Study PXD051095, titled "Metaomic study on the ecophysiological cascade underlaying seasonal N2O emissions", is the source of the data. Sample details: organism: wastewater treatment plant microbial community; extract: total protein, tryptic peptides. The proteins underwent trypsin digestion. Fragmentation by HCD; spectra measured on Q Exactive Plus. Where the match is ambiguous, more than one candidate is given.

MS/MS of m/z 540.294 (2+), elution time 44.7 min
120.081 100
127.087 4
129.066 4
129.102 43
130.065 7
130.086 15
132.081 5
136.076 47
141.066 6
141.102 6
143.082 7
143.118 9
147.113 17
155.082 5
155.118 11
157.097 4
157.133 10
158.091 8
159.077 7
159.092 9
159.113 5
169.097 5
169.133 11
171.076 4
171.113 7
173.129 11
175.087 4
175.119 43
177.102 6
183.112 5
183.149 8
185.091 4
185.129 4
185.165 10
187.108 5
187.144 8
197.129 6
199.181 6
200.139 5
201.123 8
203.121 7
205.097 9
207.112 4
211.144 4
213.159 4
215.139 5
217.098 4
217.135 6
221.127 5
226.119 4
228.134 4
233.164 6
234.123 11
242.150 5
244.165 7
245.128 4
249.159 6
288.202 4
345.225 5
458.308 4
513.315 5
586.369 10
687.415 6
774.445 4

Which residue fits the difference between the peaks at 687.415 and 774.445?
A residue mass of 87.032, that of serine (S), matches the observed gap of 87.030.

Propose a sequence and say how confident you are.
FGTSTGALGIR
Reliability: 99%

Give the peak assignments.
* 175.119 = y1
* 288.202 = y2
* 345.225 = y3
* 458.308 = y4
* 586.369 = y6
* 687.415 = y7
* 774.445 = y8
* 205.097 = b2
* 158.091 = y1-NH3
* 177.102 = a2
* 242.150 = GAL internal
* 120.081 = immonium F